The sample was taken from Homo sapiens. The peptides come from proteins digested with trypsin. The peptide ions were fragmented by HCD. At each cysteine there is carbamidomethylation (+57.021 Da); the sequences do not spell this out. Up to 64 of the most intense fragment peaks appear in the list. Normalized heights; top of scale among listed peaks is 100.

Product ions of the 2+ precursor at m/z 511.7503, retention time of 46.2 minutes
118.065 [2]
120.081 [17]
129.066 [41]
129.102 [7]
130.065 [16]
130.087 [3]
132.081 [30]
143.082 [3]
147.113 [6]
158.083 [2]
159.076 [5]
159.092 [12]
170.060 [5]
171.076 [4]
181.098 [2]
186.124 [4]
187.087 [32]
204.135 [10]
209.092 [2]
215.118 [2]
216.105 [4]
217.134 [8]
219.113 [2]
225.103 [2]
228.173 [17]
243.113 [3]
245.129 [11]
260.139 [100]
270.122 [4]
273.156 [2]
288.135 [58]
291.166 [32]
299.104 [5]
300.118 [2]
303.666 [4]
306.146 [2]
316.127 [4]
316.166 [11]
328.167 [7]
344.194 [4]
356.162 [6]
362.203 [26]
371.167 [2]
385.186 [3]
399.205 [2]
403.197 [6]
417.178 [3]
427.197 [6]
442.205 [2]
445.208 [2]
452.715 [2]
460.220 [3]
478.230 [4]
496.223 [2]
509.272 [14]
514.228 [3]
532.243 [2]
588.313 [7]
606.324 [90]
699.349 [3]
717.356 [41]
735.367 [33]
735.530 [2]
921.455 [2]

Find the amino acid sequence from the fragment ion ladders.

The precursor at m/z 511.7503 with charge 2+ has a neutral mass of 1021.486 Da.

The y series is read from the C-terminus and starts from water plus a proton (19.018):
y1 147.113: +128.095 = K
y2 204.135: +57.022 = G
y3 291.166: +87.031 = S
y4 362.203: +71.037 = A
y5 509.272: +147.069 = F
y6 606.324: +97.052 = P
y7 735.367: +129.043 = E
y8 921.455: +186.088 = W
Step from the final y ion to the whole peptide (MH+): 101.04 = T

With a proton (1.007) as the starting point, the b ladder from the N-terminus reads:
b2 288.135: +287.128 = possibly M + R, or T + W (order not shown)
b3 417.178: +129.043 = E
b4 514.228: +97.050 = P

Spectrum assigned to TWEPFASGK (calc. 1021.487 Da).

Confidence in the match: secure, 99%
Assigned peaks: imm F at 120.081 | y1-H2O at 129.102 | y1-NH3 at 130.087 | y1 at 147.113 | AS internal at 159.076 | imm W at 159.092 | y2-H2O at 186.124 | y2 at 204.135 | PF-CO internal at 217.134 | FA internal at 219.113 | PF internal at 245.129 | a2 at 260.139 | b2-H2O at 270.122 | y3-H2O at 273.156 | b2 at 288.135 | y3 at 291.166 | y6^2 at 303.666 | FAS internal at 306.146 | WE internal at 316.127 | PFA internal at 316.166 | y4-H2O at 344.194 | y4 at 362.203 | PFAS internal at 403.197 | b3 at 417.178 | EPFA internal at 445.208 | y8-NH3^2 at 452.715 | PFASG internal at 460.220 | b4-H2O at 496.223 | y5 at 509.272 | b4 at 514.228 | y6-H2O at 588.313 | y6 at 606.324 | y7-H2O at 717.356 | y7 at 735.367 | y8 at 921.455